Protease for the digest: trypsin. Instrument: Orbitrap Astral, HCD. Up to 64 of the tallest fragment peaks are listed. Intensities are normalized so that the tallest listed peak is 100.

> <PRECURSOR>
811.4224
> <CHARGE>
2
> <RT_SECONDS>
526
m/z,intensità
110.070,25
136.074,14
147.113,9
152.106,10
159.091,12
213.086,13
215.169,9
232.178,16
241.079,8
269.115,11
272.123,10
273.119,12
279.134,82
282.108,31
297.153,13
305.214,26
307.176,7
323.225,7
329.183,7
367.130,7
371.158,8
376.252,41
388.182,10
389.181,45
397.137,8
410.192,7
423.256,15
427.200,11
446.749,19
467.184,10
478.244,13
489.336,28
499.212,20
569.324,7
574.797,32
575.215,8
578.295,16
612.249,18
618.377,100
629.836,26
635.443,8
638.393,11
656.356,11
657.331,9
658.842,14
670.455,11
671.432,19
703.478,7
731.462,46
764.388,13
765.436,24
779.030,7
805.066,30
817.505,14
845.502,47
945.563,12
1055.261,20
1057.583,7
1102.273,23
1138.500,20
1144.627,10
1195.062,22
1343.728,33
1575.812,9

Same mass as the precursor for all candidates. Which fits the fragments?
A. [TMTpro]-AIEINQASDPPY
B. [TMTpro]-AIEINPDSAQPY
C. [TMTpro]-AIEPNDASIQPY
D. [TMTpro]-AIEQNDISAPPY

The answer is B, [TMTpro]-AIEINPDSAQPY.

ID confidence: 99%
Peak assignments: b3 (618.377), y2 (279.134), b5 (845.502), b4 (731.462), y3-H2O (389.181), b1 (376.252), b10 (1343.728), b2 (489.336), tag ion (305.214), internal PDSAQ (499.212), imm. Y (136.074), a5 (817.505), internal AQP (297.153), b8 (1144.627), internal PDSA (371.158), b7 (1057.583)